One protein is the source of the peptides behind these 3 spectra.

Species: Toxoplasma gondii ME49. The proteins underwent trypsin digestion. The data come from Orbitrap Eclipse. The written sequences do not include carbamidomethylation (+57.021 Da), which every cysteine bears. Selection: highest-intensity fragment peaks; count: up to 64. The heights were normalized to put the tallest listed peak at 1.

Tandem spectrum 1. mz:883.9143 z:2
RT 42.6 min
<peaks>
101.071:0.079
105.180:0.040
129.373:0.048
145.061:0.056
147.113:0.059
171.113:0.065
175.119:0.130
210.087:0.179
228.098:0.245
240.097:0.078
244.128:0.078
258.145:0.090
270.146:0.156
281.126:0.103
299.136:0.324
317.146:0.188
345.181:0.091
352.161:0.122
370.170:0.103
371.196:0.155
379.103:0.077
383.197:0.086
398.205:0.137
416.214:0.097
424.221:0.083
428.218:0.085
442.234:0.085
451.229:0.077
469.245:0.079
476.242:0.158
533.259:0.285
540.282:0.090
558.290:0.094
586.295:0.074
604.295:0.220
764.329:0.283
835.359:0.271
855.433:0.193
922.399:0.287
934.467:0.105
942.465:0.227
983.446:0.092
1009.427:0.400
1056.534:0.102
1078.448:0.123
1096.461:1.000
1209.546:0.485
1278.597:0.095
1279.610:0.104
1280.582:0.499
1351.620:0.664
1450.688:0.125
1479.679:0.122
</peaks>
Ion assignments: y1 +K (147.113), y5 (533.259), y6 +A (604.295), y7 +C (764.329), y8 +A (835.359), y9 +S (922.399), y10 +S (1009.427), y11 +S (1096.461), y12 +L (1209.546), y13 +A (1280.582), y14 +A (1351.620), y15 +V (1450.688), b2 +GS (145.061), b4 +TA (317.146), b5 +V (416.214), b7 +AA (558.290), y2-18 (258.145), y11-18 (1078.448), b3-18 (228.098), b4-18 (299.136), b5-18 (398.205), b6-18 (469.245), b7-18 (540.282), int(AV) (171.113)
Suggested sequence: GSTAVAALSSSACAGAEEK
Match confidence: confident, 99%

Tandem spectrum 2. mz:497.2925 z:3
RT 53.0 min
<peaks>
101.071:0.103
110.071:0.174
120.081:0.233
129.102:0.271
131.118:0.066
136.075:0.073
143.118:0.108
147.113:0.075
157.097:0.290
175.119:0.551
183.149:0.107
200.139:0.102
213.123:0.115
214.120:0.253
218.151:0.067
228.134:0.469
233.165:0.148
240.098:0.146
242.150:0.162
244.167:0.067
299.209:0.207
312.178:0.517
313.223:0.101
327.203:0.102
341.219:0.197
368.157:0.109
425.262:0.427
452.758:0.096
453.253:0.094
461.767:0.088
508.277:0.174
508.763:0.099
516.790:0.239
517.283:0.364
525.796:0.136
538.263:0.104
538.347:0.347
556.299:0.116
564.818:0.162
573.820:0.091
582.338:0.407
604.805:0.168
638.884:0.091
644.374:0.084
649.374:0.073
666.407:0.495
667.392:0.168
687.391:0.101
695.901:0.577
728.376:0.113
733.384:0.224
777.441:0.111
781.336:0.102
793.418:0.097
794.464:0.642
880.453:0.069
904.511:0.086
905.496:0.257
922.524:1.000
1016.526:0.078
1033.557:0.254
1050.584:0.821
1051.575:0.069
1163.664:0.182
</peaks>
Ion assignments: y1 +R (175.119), y2 +H (312.178), y3 +L (425.262), y4 +L (538.347), y5 +Q (666.407), y6 +Q (794.464), y7 +Q (922.524), y7^2 (461.767), y8 +Q (1050.584), y8^2 (525.796), y9 +L (1163.664), y9^2 (582.338), y10^2 +L (638.884), y11^2 +G (667.392), y12^2 +G (695.901), b2 +VG (157.097), b3 +G (214.120), b4 +L (327.203), y5-17 (649.374), y6-17 (777.441), y7-17 (905.496), y7-17^2 (453.253), y8-17 (1033.557), y8-17^2 (517.283), y9-17^2 (573.820), y12-17^2 (687.391), a2 (129.102), a4 (299.209), int(GGL) (228.134), int(LQ) (242.150), int(GGLL) (341.219), immonium Q (101.071), immonium H (110.071)
Suggested sequence: VGGLLQQQQLLHR
Match confidence: confident, 99%

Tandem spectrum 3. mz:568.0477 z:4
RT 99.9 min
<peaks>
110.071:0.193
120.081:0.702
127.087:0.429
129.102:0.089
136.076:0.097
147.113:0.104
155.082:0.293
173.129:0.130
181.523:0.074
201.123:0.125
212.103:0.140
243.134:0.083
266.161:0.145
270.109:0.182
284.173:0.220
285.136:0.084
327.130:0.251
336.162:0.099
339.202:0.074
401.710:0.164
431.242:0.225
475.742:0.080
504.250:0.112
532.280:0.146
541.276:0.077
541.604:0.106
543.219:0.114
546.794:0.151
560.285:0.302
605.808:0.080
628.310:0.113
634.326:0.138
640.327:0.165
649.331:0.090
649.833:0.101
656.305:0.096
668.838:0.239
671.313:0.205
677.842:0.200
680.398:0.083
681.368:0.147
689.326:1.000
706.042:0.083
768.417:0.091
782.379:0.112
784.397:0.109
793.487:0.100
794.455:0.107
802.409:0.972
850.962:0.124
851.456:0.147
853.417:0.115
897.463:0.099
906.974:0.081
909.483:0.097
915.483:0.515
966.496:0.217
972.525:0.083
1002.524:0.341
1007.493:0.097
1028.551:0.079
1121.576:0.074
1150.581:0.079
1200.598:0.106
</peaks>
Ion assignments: y1 +K (147.113), y2 +H (284.173), y3 +F (431.242), y4 +E (560.285), y5 +E (689.326), y6 +L (802.409), y6^2 (401.710), y8 +SL (1002.524), y15^2 (850.962), b2 +GP (155.082), b3 +G (212.103), b4 +D (327.130), b8 (782.379), b11 +PGA (1007.493), b11^2 (504.250), b13^2 +LF (634.326), b14^2 +S (677.842), y1-18 (129.102), y2-18 (266.161), y5-18 (671.313), y5-18^2 (336.162), y6-18 (784.397), y16-17^2 (906.974), b14-18^2 (668.838), a2 (127.087), int(SL-28) (173.129), int(SL) (201.123), int(LE) (243.134), int(PGD) (270.109), int(FH) (285.136), int(PGAL) (339.202), int(EEFH) (543.219), immonium H (110.071), immonium F (120.081), y15^2 M+1 (851.456)
Suggested sequence: GPGDLEGRPGALFSLLEEFHK
Match confidence: confident, 99%

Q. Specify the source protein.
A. Uncharacterized protein (TGME49_226620, S8GFE6).